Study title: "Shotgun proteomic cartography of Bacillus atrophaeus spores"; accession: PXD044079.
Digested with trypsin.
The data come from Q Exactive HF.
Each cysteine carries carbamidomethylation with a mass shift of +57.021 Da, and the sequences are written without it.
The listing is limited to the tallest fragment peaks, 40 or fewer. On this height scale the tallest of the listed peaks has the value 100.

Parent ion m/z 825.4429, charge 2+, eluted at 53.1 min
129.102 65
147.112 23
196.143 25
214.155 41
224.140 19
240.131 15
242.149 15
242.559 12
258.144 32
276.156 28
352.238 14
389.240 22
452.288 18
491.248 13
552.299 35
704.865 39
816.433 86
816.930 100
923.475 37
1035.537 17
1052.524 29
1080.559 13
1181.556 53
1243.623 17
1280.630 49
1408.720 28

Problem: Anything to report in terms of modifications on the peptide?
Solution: No, none to report.

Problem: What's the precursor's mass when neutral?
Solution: 1648.871 Da = 2 × (m/z − 1.00728).

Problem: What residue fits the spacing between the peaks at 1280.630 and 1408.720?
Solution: The step is 128.090; lysine (K) has residue mass 128.095 and matches it.

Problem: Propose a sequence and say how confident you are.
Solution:
1) QIKVEEGQSVYIEK, very strong

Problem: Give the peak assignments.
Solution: y1 147.112 | y2 276.156 | y3 389.240 | y4 552.299 | y8 923.475 | y9 1052.524 | y10 1181.556 | y11 1280.630 | y12 1408.720 | y12^2 704.865 | b2 242.149 | y1-H2O 129.102 | y2-H2O 258.144 | b2-H2O 224.140 | b4-NH3 452.288 | b9-H2O^2 491.248 | b10-H2O 1080.559 | b11-H2O 1243.623 | a2 214.155 | precursor-H2O^2 816.433 | precursor-NH3^2 816.930

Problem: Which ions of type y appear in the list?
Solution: y1, y2, y3, y4, y8, y9, y10, y11 and y12.

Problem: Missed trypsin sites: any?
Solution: 1 found, after K3.

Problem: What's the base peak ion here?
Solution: m/z 816.930, ion precursor-NH3^2, the whole peptide after loss of ammonia.

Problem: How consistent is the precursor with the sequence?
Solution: Since the calculated m/z is 825.4409, the error works out to +2.5 ppm.